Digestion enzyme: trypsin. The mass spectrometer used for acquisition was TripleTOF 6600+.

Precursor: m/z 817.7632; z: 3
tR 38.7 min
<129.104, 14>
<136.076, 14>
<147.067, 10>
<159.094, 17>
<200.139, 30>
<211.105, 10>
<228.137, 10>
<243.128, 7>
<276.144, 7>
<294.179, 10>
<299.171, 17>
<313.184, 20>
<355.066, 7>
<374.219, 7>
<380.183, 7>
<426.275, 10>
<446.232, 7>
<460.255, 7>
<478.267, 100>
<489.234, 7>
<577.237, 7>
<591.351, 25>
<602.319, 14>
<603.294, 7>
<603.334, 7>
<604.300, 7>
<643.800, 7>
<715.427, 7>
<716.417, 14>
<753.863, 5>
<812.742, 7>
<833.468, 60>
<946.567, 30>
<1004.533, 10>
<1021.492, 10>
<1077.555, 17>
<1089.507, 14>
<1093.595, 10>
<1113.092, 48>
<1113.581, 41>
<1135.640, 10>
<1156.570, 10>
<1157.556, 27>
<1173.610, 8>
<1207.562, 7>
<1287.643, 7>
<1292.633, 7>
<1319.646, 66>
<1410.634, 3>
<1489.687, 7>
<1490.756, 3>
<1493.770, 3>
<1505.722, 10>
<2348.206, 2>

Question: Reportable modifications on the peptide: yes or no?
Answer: Negative.

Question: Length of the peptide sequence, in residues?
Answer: 20 residues.

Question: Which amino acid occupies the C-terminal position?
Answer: Phenylalanine [F].

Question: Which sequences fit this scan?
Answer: NLAFIRDPDNYWIEILPSKF
Estimated probability: 0.99

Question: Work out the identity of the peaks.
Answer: 478.27 -> y4; 1319.65 -> b11; 833.47 -> y7; 200.14 -> a2; 946.57 -> y8; 591.35 -> y5; 159.09 -> immonium W; 299.17 -> b3; 136.08 -> immonium Y; 211.11 -> b2-NH3; 228.14 -> b2; 294.18 -> y2; 426.28 -> LPSK internal; 1156.57 -> b10; 1505.72 -> b12; 446.23 -> b4; 460.26 -> y4-H2O; 715.43 -> b6

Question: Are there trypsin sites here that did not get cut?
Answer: Number missed: 2, directly after R6 and K19.

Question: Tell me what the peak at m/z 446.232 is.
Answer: mz=446.232; ion=b4; description=the first 4 residues (NLAF), charge 1+

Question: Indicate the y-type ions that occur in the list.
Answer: y2, y4, y5, y7 and y8.